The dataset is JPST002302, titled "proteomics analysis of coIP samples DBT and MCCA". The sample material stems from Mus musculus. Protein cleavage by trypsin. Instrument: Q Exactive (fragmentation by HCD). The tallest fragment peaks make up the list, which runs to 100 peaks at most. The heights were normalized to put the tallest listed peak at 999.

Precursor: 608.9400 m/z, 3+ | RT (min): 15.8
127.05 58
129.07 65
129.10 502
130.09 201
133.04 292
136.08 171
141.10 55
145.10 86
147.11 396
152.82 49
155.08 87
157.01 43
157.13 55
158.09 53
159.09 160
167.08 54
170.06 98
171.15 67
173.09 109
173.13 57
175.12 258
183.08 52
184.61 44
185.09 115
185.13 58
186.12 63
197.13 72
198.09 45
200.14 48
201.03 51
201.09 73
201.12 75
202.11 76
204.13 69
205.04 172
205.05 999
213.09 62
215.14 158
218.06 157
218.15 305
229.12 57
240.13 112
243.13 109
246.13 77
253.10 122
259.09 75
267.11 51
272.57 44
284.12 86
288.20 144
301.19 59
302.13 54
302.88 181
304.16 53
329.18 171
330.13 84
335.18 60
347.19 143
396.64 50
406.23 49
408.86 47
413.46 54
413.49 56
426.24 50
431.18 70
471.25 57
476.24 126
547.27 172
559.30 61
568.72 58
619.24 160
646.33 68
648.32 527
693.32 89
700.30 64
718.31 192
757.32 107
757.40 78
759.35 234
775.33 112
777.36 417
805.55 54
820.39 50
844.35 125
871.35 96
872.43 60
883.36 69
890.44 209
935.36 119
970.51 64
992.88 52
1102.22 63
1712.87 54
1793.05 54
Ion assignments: y1 at 147.11 | y2 at 218.15 | y3 at 347.19 | y4 at 476.24 | y5 at 547.27 | y6 at 648.32 | y7 at 777.36 | y8 at 890.44 | b5 at 619.24 | b6 at 718.31 | b7 at 775.33 | b8 at 935.36 | y1-H2O at 129.10 | y1-NH3 at 130.09 | y2-H2O at 200.14 | y2-NH3 at 201.12 | y3-H2O at 329.18 | y7-H2O at 759.35 | y8-H2O at 872.43 | b6-H2O at 700.30 | b7-H2O at 757.32 | int ETA-H2O at 284.12 | int ETA at 302.13 | int AEE at 330.13 | int ETAE at 431.18 | imm. C(cam) at 133.04
Match: [+42.0106]-KM[+15.9949]EDGVGC[+57.0215]LETAEEAK
ID confidence: 75%